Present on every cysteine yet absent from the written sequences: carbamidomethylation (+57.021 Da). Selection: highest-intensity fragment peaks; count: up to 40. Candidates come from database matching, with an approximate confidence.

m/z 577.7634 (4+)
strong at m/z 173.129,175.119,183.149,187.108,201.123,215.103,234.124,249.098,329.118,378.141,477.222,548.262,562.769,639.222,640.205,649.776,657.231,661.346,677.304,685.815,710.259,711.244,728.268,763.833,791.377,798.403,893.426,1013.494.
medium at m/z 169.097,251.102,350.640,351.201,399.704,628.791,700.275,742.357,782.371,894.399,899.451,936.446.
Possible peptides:
- QHEM[+15.9949]DAPINDQNTHLANMGR (confidence 0.99)
Mods: oxidation on M4
Chemical formula: C92H146N32O34S2
Cleavages seen: 12 of 19
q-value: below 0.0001
Protein match: F-actin-capping protein subunit beta (cap-2, P34686)
Protein positions: 195-214
Measured neutral mass: 2307.024 Da
Fragment annotation: y1 (175.119); y4 (477.222); y5 (548.262); y6 (661.346); y7 (798.403); y7^2 (399.704); y8 (899.451); y9 (1013.494); y11^2 (628.791); y12^2 (685.815); y13^2 (742.357); b5 (657.231); b5^2 (329.118); b6 (728.268); y10-17^2 (562.769); y12-17^2 (677.304); y14-17^2 (782.371); b2-17 (249.098); b3-17 (378.141); b5-18 (639.222); b5-17 (640.205); b6-18 (710.259); b6-17 (711.244); a6 (700.275); internal-AP (169.097)

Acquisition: The study covers Caenorhabditis elegans and Homo sapiens. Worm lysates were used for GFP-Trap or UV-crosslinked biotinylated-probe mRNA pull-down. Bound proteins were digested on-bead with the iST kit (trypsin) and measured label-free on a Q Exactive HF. The peptides come from proteins digested with trypsin. Peptides were fragmented with HCD and the spectra were recorded on Q Exactive HF.